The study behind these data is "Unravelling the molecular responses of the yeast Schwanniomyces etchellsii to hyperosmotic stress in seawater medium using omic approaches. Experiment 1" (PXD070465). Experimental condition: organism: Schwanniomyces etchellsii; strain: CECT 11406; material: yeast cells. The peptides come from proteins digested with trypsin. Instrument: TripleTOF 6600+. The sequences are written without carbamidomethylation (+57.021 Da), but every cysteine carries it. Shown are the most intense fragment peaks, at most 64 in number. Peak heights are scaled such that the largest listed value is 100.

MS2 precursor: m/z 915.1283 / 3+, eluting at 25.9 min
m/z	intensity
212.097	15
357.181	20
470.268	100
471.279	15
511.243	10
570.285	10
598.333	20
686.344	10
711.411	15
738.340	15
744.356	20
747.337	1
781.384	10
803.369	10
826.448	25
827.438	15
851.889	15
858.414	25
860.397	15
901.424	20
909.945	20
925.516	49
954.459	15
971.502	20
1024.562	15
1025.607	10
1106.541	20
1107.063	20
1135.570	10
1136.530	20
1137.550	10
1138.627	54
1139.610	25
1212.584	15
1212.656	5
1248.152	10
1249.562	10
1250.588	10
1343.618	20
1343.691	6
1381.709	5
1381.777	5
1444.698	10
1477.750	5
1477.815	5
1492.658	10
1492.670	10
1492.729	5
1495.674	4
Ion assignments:
470.268	y4
598.333	y5 +Q
711.411	y6 +L
826.448	y7 +D
925.516	y8 +V
1024.562	y9 +V
1138.627	y10 +N
1249.562	b11
1492.670	b13 +NE
803.369	b14(2+) +L
860.397	b15(2+) +N
909.945	b16(2+) +V
1137.550	b20(2+)
1477.750	y13-NH3
851.889	b15-NH3(2+)
901.424	b16-NH3(2+)
Ranked matches:
- SQRPDSSYTNLNELNVVDLQPPTR (0.90)
Monoisotopic mass: 2742.3573 Da | Backbone bonds with an ion: 9 of 23 | Observed mass: 2742.363 Da